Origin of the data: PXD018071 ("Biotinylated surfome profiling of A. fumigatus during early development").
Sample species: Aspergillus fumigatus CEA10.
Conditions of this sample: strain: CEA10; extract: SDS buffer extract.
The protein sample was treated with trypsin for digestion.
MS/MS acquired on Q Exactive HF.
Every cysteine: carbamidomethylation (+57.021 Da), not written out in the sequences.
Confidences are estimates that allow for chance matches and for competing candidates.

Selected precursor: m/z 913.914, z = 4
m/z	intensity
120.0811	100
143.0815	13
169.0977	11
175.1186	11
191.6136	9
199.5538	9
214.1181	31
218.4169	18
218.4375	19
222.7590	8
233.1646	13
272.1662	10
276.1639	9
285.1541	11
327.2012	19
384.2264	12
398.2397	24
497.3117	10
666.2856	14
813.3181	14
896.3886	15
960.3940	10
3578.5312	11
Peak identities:
  120.08 imm(F)
  143.08 b2
  175.12 y1
  214.12 b3
  276.16 y2
  327.20 b4
  398.24 b5
  497.31 b6
  666.29 y5
  813.32 y6
  896.39 y7-CH4SO
  960.39 y7
Putative peptide: AAALAVGYEGAGTVEFIFDNDTGEFFFM(+15.99)EM(+15.99)NTR (probable, 90%)
PTMs: oxidation on M28 and oxidation on M30; Formula: C163H234N38O54S2; Intensity explained: 67%; Cleavages seen: 10 of 32; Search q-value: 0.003; From protein: 3-methylcrotonyl-CoA carboxylase subunit alpha (MccA) (KXV57_004123, A0A9P8NIW8); Protein positions: 294-326; Order not fixed by the main ion series: G7-F26, E29-N31